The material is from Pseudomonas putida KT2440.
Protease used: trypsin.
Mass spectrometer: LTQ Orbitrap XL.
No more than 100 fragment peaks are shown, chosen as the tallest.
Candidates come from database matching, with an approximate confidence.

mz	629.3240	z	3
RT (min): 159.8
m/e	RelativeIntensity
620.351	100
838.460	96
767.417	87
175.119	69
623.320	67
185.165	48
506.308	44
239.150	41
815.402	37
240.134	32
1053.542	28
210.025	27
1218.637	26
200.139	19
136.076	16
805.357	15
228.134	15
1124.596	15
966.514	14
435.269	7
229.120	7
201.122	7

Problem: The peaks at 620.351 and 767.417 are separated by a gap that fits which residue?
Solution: The gap is 147.066, which matches phenylalanine (F), residue mass 147.068.

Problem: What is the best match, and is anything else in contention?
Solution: QKDFDKASQAFNAFLR [99%]

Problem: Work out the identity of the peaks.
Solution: 175.12 [y1]; 200.14 [KA internal]; 239.15 [b2-H2O]; 240.13 [b2-NH3]; 435.27 [y3]; 506.31 [y4]; 620.35 [y5]; 623.32 [prec-H2O+++]; 767.42 [y6]; 815.40 [y14++]; 838.46 [y7]; 966.51 [y8]; 1053.54 [y9]; 1124.60 [y10]

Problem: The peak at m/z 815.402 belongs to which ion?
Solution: Ion: y14++. m/z: 815.402. Corresponds to the last 14 residues (DFDKASQAFNAFLR), charge 2+.